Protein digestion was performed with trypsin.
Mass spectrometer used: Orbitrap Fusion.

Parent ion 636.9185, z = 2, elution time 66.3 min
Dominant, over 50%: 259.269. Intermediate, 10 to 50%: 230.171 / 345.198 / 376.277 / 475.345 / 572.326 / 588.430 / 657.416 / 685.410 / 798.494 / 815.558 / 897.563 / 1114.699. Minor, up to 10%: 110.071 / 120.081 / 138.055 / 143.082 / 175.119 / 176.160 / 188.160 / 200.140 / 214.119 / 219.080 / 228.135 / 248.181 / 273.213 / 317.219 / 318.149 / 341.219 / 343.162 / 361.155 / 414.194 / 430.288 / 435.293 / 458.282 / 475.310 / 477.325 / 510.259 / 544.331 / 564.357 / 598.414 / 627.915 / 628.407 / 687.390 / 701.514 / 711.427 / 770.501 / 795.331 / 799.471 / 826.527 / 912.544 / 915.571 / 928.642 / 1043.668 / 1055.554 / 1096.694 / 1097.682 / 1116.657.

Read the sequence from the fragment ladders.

From precursor m/z 636.9185 and charge 2+, the neutral mass comes to 1271.822 Da.

Here is the y series, read from the C-terminus and starting from water plus a proton (19.018):
y1 376.277: +357.259 = K(+229.16)
y2 475.345: +99.068 = V
y3 588.430: +113.085 = L/I
y4 701.514: +113.084 = L/I
y5 815.558: +114.044 = N
y6 928.642: +113.084 = L/I
Intact peptide (MH+) less the final y ion: 344.19 = D with the terminal +229.16

Reading the b ions from the N-terminus, with a proton (1.007) as the start:
b1 345.198: +344.191 = D with the terminal +229.16
b2 458.282: +113.084 = L/I
b3 572.326: +114.044 = N
b4 685.410: +113.084 = L/I
b5 798.494: +113.084 = L/I
b6 897.563: +99.069 = V
End of the b ladder to MH+ - H2O: 357.26 = K(+229.16)

Calculated mass 1271.822 Da; matched peptide [TMT6plex]-DINLIVK[TMT6plex]. The ladders do not distinguish L from I.

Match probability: 99%
Labelled peaks:
y1	376.277
y2	475.345
y3	588.430
y4	701.514
y5	815.558
y6	928.642
b1	345.198
b2	458.282
b3	572.326
b4	685.410
b5	798.494
b6	897.563
a2	430.288
a3	544.331
a4	657.416
a5	770.501
precursor-H2O++	627.915
precursor-NH3++	628.407
internal IN-CO	200.140
internal IN	228.135
internal INL	341.219
cleaved tag	230.171